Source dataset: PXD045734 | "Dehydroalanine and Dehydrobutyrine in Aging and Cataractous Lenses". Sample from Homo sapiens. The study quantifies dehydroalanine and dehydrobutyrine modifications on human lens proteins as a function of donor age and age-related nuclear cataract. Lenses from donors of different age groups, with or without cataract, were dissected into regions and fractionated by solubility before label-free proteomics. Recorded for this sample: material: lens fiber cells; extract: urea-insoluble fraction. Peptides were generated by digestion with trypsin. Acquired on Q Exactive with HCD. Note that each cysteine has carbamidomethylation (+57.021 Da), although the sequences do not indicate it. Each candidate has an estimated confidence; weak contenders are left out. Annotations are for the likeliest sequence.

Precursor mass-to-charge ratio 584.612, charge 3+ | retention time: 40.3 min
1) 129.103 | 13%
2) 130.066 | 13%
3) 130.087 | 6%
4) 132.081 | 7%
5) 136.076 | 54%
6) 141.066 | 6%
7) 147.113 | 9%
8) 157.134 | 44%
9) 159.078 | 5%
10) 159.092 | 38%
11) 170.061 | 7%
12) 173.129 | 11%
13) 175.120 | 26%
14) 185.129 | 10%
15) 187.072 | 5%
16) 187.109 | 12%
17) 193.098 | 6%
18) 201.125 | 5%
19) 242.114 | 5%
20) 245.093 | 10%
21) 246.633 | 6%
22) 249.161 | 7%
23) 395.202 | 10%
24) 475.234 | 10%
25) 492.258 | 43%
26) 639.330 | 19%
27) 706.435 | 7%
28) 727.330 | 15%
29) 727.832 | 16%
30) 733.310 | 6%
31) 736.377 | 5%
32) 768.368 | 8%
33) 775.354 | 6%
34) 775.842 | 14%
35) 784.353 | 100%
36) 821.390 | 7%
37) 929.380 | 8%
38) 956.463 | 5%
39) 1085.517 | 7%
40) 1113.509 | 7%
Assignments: none made
Best match: unassigned
Measured neutral mass: 1750.814 Da